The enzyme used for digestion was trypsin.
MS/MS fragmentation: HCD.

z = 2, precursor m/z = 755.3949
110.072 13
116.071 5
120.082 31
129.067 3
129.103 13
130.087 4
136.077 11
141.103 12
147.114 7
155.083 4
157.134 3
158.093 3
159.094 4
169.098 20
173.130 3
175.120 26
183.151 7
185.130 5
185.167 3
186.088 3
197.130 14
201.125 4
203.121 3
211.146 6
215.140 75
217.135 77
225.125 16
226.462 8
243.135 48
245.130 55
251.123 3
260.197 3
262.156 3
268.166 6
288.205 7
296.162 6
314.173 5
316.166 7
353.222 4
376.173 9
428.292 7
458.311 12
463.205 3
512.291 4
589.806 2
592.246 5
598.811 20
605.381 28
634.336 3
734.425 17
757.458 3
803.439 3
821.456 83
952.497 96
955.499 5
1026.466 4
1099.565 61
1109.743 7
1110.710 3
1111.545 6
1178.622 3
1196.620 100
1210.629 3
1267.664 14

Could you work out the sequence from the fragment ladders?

The uncharged mass of the precursor at m/z 755.3949 (2+) is 1508.775 Da.

y ions: C-terminus first, starting mass water plus a proton (19.018):
y1 175.120: +156.102 = R
y2 288.205: +113.085 = L/I
y4 458.311: +170.106 = a gap, perhaps A + V, or G + L/I
y5 605.381: +147.070 = F
y6 734.425: +129.044 = E
y7 821.456: +87.031 = S
y8 952.497: +131.041 = M
y9 1099.565: +147.068 = F
y10 1196.620: +97.055 = P
y11 1267.664: +71.044 = A
Final y -> MH+: 242.12 = a gap, perhaps E + L/I, or K + N, or N + Q

b series, reading in from the N-terminus, initial value a proton (1.007):
b2 243.135: +242.128 = a gap, perhaps E + L/I, or K + N
b3 314.173: +71.038 = A

These singly charged ions give only part of the sequence: (242.128 Da)APFMSEF(170.106 Da)LR. Read L as L or I.

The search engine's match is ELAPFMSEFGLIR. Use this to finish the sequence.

EL accounts for the 242.128 gap (calc. 242.127).
GL accounts for the 170.106 gap (calc. 170.106).
Its calculated mass is 1508.770 Da, and the precursor gives 1508.775.

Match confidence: 0.99
Annotation: 120.082 [imm(F)], 141.103 [int AP-CO], 157.134 [int LA-CO], 158.093 [y1-NH3], 169.098 [int AP], 175.120 [y1], 185.130 [int LA], 215.140 [a2], 217.135 [int PF-CO], 225.125 [b2-H2O], 243.135 [b2], 245.130 [int PF], 288.205 [y2], 296.162 [b3-H2O], 314.173 [b3], 316.166 [int APF], 376.173 [int PFM], 458.311 [y4], 463.205 [int PFMS], 589.806 [y10-H2O²⁺], 592.246 [int PFMSE], 598.811 [y10²⁺], 605.381 [y5], 634.336 [y11²⁺], 734.425 [y6], 803.439 [y7-H2O], 821.456 [y7], 952.497 [y8], 1099.565 [y9], 1196.620 [y10], 1267.664 [y11]